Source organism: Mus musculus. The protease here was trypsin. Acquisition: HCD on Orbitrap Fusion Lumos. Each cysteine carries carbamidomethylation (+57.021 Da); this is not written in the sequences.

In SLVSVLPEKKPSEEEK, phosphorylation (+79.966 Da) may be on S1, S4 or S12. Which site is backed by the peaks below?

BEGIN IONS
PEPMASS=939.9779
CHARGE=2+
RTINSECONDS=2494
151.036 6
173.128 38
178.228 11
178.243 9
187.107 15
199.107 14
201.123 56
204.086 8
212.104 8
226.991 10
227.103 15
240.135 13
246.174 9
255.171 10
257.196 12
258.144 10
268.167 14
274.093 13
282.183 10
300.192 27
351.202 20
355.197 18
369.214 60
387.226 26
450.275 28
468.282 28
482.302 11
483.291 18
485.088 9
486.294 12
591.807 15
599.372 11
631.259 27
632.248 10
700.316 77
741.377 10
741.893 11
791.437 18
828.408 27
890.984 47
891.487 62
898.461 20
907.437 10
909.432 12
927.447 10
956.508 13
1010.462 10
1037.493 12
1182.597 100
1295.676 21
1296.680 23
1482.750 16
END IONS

Checked against b4 at 387.226, b5 at 486.294 and b6 at 599.372: S12 fits, no fit for S4. What is seen for b2 at 201.123, b3 at 300.192 and b4 at 387.226 fits S12 and does not fit S1. It sits on S12: SLVSVLPEKKPS(ph)EEEK.

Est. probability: 99%
Fragment ions: 173.128 -> a2; 187.107 -> int VS; 199.107 -> int PE-28; 201.123 -> b2; 227.103 -> int PE; 257.196 -> int KK; 258.144 -> y2-18; 282.183 -> b3-18; 300.192 -> b3; 355.197 -> int PEK; 369.214 -> b4-18; 387.226 -> b4; 468.282 -> b5-18; 483.291 -> int PEKK; 486.294 -> b5; 591.807 -> y10-98^2+; 599.372 -> b6; 700.316 -> y6-98; 828.408 -> y7-98; 890.984 -> prec-98^2+; 891.487 -> prec-98^2+ M+1; 956.508 -> y8-98; 1182.597 -> y10-98; 1295.676 -> y11-98; 1296.680 -> y11-98 M+1